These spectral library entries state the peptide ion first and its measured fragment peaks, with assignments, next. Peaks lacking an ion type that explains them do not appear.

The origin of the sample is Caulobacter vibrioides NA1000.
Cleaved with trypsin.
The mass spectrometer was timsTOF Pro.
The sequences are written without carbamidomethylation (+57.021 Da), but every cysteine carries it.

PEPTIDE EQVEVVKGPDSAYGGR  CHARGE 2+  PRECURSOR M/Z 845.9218
> 258.1093 -> I=106 (b(2))
> 357.1749 -> I=126 (b(3))
> 468.2063 -> I=153 (b(4)-H2O)
> 486.2179 -> I=185 (b(4))
> 585.2867 -> I=340 (b(5))
> 610.2934 -> I=219 (y(6))
> 684.3531 -> I=296 (b(6))
> 822.3746 -> I=135 (y(8))
> 879.3934 -> I=625 (y(9))
> 1007.4897 -> I=309 (y(10))
> 1106.5585 -> I=192 (y(11))
> 1334.6667 -> I=146 (y(13))
> 1690.8387 -> I=10000 (precursor)
Confidence: 0.99

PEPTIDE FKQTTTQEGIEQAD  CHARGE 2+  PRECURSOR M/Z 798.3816
> 276.1667 -> I=621 (b(2))
> 315.1313 -> I=995 (y(3)-H2O)
> 333.1378 -> I=681 (y(3))
> 462.1838 -> I=1138 (y(4))
> 567.7930 -> I=636 (b(10)++)
> 588.3134 -> I=1752 (b(5)-H2O)
> 606.3289 -> I=1602 (b(5))
> 632.2852 -> I=846 (y(6))
> 707.3742 -> I=1520 (b(6))
> 731.8630 -> I=1048 (b(13)++)
> 761.3339 -> I=1669 (y(7))
> 789.3691 -> I=584 (precursor-H2O++)
> 835.4310 -> I=1460 (b(7))
> 964.4691 -> I=1549 (b(8))
> 973.4007 -> I=576 (y(9)-NH3)
> 1021.4839 -> I=839 (b(9))
> 1134.5597 -> I=2920 (b(10))
> 1263.6191 -> I=1475 (b(11))
> 1595.7544 -> I=10000 (precursor)
Confidence: 0.99

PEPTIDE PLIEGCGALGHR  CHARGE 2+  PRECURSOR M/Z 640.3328
> 211.1445 -> I=285 (b(2))
> 295.1481 -> I=219 (y(2)-NH3)
> 324.2274 -> I=1425 (b(3))
> 352.1762 -> I=155 (y(3)-NH3)
> 369.1978 -> I=858 (y(3))
> 414.2072 -> I=337 (y(8)++)
> 453.2686 -> I=1227 (b(4))
> 482.2926 -> I=207 (y(4))
> 535.2634 -> I=894 (y(10)++)
> 553.3198 -> I=558 (y(5))
> 591.8133 -> I=177 (y(11)++)
> 610.3435 -> I=1350 (y(6))
> 631.3359 -> I=157 (precursor-H2O++)
> 670.3174 -> I=223 (b(6))
> 770.3745 -> I=1119 (y(7))
> 798.3855 -> I=370 (b(8))
> 827.3920 -> I=5083 (y(8))
> 938.4299 -> I=833 (y(9)-H2O)
> 956.4333 -> I=4657 (y(9))
> 1069.5206 -> I=4136 (y(10))
> 1182.5870 -> I=522 (y(11))
> 1279.6584 -> I=10000 (precursor)
Confidence: 0.99